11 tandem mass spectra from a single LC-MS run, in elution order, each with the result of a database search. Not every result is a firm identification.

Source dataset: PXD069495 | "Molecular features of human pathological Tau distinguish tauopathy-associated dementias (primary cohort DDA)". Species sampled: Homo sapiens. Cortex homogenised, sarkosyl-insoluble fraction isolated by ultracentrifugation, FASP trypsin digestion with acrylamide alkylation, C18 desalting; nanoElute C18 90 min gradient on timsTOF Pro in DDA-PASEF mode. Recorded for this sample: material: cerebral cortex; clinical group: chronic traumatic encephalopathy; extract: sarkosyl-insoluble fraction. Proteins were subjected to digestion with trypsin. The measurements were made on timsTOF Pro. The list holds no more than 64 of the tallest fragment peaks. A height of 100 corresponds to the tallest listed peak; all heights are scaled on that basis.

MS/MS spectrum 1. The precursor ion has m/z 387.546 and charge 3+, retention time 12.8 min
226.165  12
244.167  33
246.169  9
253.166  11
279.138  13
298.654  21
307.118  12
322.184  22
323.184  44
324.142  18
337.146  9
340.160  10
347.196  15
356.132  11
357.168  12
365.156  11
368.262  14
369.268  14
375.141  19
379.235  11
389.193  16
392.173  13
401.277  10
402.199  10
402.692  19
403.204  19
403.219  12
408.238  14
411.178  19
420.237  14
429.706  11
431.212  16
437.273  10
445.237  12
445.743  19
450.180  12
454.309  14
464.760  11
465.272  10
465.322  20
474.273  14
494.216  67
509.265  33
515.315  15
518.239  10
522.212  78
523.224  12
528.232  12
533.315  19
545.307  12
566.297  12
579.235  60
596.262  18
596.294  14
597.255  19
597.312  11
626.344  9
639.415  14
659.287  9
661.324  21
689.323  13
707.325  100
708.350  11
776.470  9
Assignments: 244.167 = y2 | 454.309 = y4 | 639.415 = y6 | 776.470 = y7 | 522.212 = b4 | 579.235 = b5 | 707.325 = b6 | 402.692 = b7^2 | 437.273 = y4-NH3 | 689.323 = b6-H2O | 494.216 = a4 | 323.184 = int(HGK) | 420.237 = int(HGKP) | 509.265 = int(WHGK)
Interpretation: ES[Dehydrated]WHGKPLPK
Confidence: 50%
Other contenders: E[Dehydrated]SWHGKPLPK, probability 35%
The doubt is over which residue is modified.
From protein: Transketolase (TKT, P29401)
Position in protein: 255-264
Organism: Homo sapiens

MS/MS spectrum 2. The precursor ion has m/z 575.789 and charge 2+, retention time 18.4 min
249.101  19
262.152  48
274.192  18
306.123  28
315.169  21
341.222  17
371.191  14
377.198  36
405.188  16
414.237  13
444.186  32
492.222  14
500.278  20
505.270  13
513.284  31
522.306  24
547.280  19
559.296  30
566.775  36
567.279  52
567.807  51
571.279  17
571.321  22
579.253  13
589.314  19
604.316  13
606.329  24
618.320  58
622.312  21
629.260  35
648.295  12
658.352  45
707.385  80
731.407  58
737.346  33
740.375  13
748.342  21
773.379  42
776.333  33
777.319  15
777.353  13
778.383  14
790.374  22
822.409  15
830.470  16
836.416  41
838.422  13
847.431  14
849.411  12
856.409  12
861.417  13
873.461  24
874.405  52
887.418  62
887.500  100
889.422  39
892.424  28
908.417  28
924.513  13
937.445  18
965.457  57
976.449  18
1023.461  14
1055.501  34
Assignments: 262.152 = y2 | 522.306 = y4 | 707.385 = y6 | 822.409 = y7 | 937.445 = y8 | 547.280 = y9^2 | 444.186 = b4 | 629.260 = b6 | 776.333 = b7 | 889.422 = b8 | 976.449 = b9 | 505.270 = y4-NH3 | 748.342 = a7 | 566.775 = parent-H2O^2 | 567.279 = parent-NH3^2
Interpretation: GRDN[Deamidated]GQFLSR
Confidence: 99%
Theoretical neutral mass: 1149.5527 Da
Explained intensity: 27%
Cleavages seen: 8 of 9
From protein: Arf-GAP with dual PH domain-containing protein 1 (ADAP1, O75689)
Position in protein: 140-149
Organism: Homo sapiens

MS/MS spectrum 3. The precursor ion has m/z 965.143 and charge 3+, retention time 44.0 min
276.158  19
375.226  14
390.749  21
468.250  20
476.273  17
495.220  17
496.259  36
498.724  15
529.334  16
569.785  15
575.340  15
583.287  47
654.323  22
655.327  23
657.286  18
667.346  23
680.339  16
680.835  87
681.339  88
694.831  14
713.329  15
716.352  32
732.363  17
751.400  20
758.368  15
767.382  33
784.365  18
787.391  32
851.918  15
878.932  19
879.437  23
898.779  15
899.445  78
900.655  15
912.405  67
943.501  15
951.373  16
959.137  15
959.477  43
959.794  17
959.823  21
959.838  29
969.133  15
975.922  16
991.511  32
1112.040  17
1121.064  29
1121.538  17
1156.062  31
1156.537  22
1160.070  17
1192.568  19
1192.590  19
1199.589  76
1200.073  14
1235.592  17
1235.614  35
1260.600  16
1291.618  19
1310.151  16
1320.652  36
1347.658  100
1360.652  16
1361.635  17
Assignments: 276.158 = y2 | 375.226 = y3 | 476.273 = y4 | 575.340 = y5 | 1121.538 = y10 | 1192.568 = y11 | 1360.652 = y13 | 680.835 = y13^2 | 716.352 = y14^2 | 878.932 = y17^2 | 991.511 = y19^2 | 1156.062 = y22^2 | 1199.589 = y23^2 | 1347.658 = y27^2 | 898.779 = y27^3 | 496.259 = b6 | 583.287 = b7 | 654.323 = b8 | 912.405 = b10 | 667.346 = b14^2 | 767.382 = b16^2 | 1112.040 = y21-NH3^2 | 1310.151 = y26-H2O^2 | 758.368 = b16-H2O^2 | 959.137 = parent-H2O^3 | 959.477 = parent-NH3^3 | 681.339 = y13^2 iso1 | 879.437 = y17^2 iso1
Interpretation: AQGPAASAEEPKPVEAPAAN[Deamidated]SDQTVTVKE
Confidence: 85%
Other contenders: AQGPAASAEEPKPVEAPAANSDQ[Deamidated]TVTVKE, probability 15%
The doubt is over which residue is modified.
Theoretical neutral mass: 2892.3989 Da
Explained intensity: 56%
Cleavages seen: 15 of 28
From protein: Brain acid soluble protein 1 (BASP1, P80723)
Position in protein: 199-227
Organism: Homo sapiens

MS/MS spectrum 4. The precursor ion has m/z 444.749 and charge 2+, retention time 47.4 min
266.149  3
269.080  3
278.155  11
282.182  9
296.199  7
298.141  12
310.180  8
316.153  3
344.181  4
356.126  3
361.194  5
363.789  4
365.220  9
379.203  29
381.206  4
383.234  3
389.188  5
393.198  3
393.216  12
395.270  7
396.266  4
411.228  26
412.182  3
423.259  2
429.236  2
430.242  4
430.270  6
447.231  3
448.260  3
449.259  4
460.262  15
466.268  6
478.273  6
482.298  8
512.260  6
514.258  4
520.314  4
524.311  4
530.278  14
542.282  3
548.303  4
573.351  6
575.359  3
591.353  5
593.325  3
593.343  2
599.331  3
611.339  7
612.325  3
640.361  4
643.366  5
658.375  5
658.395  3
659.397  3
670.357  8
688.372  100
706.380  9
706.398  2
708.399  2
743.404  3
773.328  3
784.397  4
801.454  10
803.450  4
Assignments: 278.155 = y2 | 379.203 = y3 | 478.273 = y4 | 591.353 = y5 | 688.372 = y6 | 801.454 = y7 | 298.141 = b3 | 411.228 = b4 | 611.339 = b6 | 361.194 = y3-H2O | 460.262 = y4-H2O | 573.351 = y5-H2O | 670.357 = y6-H2O | 393.216 = b4-H2O | 593.325 = b6-H2O | 310.180 = int(D[Dehydrated]LV) | 423.259 = int(LD[Dehydrated]LV)
Interpretation: SLD[Dehydrated]LVTMK
Confidence: 80%
Other contenders: SLDLVT[Dehydrated]MK, probability 5%; something unlisted, probability 15%
The doubt is over which residue is modified.

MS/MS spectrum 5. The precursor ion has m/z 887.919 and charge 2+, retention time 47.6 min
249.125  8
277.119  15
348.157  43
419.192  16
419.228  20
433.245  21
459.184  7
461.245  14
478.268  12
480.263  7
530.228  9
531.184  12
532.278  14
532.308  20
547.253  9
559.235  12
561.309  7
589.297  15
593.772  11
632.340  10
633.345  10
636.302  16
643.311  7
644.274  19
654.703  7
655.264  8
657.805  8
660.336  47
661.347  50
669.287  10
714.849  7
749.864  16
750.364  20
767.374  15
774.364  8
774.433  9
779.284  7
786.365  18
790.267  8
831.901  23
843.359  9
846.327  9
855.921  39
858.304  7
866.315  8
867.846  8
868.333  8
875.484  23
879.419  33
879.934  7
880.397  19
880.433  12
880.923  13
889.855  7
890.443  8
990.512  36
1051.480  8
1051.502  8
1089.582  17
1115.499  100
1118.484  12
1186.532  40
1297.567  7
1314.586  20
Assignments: 636.302 = y5 | 1115.499 = y9 | 1186.532 = y10 | 593.772 = y10^2 | 1314.586 = y11 | 657.805 = y11^2 | 749.864 = y13^2 | 277.119 = b2 | 348.157 = b3 | 461.245 = b4 | 589.297 = b5 | 660.336 = b6 | 1051.502 = y9-CH4SO | 1297.567 = y11-NH3 | 643.311 = b6-NH3 | 249.125 = a2 | 433.245 = a4 | 632.340 = a6 | 855.921 = parent-CH4SO^2 | 750.364 = y13^2 iso1
Interpretation: FEALQAPAC[Propionamide]HENM[Oxidation]VK
Confidence: 90%
Theoretical neutral mass: 1773.8178 Da
Explained intensity: 44%
Cleavages seen: 6 of 14
From protein: AP-2 complex subunit alpha-1 (AP2A1, O95782)
Position in protein: 484-498
Organism: Homo sapiens

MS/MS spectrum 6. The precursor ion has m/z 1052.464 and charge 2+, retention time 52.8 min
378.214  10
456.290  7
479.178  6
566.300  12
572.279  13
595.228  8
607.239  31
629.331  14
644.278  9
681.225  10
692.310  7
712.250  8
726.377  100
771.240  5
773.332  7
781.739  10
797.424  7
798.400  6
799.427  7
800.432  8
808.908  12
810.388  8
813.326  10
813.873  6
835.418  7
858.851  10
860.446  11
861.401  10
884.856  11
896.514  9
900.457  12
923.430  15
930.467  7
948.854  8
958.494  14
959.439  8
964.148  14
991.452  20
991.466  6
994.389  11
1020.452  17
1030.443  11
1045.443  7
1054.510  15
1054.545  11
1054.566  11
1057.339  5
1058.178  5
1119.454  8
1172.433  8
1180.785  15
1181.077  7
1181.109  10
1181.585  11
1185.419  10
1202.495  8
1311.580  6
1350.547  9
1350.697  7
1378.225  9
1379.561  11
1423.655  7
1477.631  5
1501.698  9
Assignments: 629.331 = y5 | 726.377 = y6 | 797.424 = y7 | 1054.545 = y10 | 923.430 = y17^2 | 479.178 = b4 | 607.239 = b5 | 1423.655 = y13-NH3 | 644.278 = int(PDC[Propionamide]SAV)
Interpretation: EEGYQGPDC[Propionamide]SAVAPPEDLR
Confidence: 90%
Theoretical neutral mass: 2102.9215 Da
Explained intensity: 28%
Cleavages seen: 7 of 18
From protein: Tenascin-R (TNR, Q92752)
Position in protein: 315-333
Organism: Homo sapiens

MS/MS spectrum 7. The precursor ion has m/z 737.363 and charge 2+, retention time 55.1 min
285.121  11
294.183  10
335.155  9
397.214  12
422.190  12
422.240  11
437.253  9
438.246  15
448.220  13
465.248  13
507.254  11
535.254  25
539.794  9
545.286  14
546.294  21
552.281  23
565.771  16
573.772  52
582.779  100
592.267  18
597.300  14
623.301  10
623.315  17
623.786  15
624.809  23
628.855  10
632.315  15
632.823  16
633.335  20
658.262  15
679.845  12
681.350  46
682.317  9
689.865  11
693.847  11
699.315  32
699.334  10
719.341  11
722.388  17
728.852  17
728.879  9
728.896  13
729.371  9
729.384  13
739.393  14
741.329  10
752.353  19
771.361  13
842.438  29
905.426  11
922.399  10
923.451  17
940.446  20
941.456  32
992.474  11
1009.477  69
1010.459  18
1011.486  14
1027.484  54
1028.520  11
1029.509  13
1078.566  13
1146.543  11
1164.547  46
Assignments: none made
Interpretation: no peptide assigned

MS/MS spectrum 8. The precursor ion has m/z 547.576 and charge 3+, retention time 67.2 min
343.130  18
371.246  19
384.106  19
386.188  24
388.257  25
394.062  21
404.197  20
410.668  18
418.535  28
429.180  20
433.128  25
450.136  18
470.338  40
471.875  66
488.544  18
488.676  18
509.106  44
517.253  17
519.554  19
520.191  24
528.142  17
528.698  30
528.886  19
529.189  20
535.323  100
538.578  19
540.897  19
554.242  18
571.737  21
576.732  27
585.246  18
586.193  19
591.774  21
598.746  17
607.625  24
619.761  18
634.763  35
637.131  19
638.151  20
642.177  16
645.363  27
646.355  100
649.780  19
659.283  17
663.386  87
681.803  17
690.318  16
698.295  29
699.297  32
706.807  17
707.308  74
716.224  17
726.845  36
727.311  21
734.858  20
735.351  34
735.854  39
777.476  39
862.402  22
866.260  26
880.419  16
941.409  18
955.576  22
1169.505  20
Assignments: 388.257 = y3 | 535.323 = y4 | 663.386 = y5 | 706.807 = y11^2 | 646.355 = y5-NH3 | 698.295 = y11-NH3^2
Interpretation: DIPNENELQFQIK plus an iron(III) ion in place of three protons (+52.911 Da), site not determined
Confidence: 40%
Other contenders: something unlisted, probability 60%

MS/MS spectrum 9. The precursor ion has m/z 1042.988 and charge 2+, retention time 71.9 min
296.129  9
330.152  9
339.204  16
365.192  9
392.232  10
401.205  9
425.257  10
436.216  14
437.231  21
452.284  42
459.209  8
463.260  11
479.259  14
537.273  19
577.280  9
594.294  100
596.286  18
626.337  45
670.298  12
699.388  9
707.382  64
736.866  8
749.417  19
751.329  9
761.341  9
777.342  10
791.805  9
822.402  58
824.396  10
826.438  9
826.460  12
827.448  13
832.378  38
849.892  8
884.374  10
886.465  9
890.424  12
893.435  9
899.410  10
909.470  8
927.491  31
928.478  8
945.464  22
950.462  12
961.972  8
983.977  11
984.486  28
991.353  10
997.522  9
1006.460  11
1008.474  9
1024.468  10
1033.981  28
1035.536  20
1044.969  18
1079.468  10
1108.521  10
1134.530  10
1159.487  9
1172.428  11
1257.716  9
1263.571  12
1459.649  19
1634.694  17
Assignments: 365.192 = y3 | 436.216 = y4 | 537.273 = y5 | 594.294 = y6 | 707.382 = y7 | 822.402 = y8 | 893.435 = y9 | 950.462 = y10 | 1459.649 = y15 | 339.204 = b4 | 452.284 = b5 | 626.337 = b6 | 826.460 = b8 | 927.491 = b9 | 1263.571 = b13 | 886.465 = y10-CH4SO | 909.470 = b9-H2O | 1033.981 = parent-H2O^2
Interpretation: LPGAIC[Propionamide]SLTC[Trioxidation]GGADIGTAM[Oxidation]AK
Confidence: 85%
Other contenders: something unlisted, probability 15%
Theoretical neutral mass: 2083.9588 Da
Explained intensity: 47%
Cleavages seen: 13 of 20
From protein: Alpha-aminoadipic semialdehyde dehydrogenase (ALDH7A1, P49419)
Position in protein: 243-263
Organism: Homo sapiens

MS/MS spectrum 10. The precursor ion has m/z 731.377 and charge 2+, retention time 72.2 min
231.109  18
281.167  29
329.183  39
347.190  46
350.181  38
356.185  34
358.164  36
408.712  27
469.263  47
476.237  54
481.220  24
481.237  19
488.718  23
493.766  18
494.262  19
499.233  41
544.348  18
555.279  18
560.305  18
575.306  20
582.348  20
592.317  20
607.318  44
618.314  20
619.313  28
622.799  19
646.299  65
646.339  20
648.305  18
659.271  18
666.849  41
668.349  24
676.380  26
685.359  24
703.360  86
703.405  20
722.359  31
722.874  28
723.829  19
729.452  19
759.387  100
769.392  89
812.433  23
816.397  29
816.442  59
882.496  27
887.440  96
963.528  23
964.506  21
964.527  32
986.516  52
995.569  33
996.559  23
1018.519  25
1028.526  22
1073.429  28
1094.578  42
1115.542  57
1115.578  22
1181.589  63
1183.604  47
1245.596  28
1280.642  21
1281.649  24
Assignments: none made
Interpretation: not identified

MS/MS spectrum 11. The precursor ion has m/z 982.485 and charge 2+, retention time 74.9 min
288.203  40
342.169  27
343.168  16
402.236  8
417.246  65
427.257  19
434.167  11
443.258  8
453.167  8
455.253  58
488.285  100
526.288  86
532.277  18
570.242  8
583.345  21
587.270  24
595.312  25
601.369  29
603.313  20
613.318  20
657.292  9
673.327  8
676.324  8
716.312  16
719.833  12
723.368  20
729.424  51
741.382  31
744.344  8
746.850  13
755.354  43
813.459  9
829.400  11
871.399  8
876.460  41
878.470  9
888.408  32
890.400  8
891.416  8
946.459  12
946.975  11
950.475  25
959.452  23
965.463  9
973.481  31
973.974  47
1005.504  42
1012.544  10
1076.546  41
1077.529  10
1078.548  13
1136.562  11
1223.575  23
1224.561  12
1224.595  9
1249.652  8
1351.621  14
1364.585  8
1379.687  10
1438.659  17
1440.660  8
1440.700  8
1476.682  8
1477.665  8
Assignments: 288.203 = y2 | 417.246 = y3 | 488.285 = y4 | 601.369 = y5 | 729.424 = y6 | 876.460 = y7 | 1005.504 = y8 | 1076.546 = y9 | 443.258 = b4 | 888.408 = b8 | 959.452 = b9 | 1476.682 = b13 | 1012.544 = y9-CH4SO | 871.399 = b8-NH3 | 950.475 = parent-CH4SO^2 | 973.481 = parent-H2O^2 | 973.974 = parent-NH3^2 | 427.257 = int(LAEL)
Interpretation: LTDLAS[Formyl]QMAEM[Oxidation]QLAELR
Confidence: 45%
Other contenders: [Formyl]-LTDLASQMAEM[Oxidation]QLAELR, probability 10%; something unlisted, probability 45%
The doubt is over which residue is modified.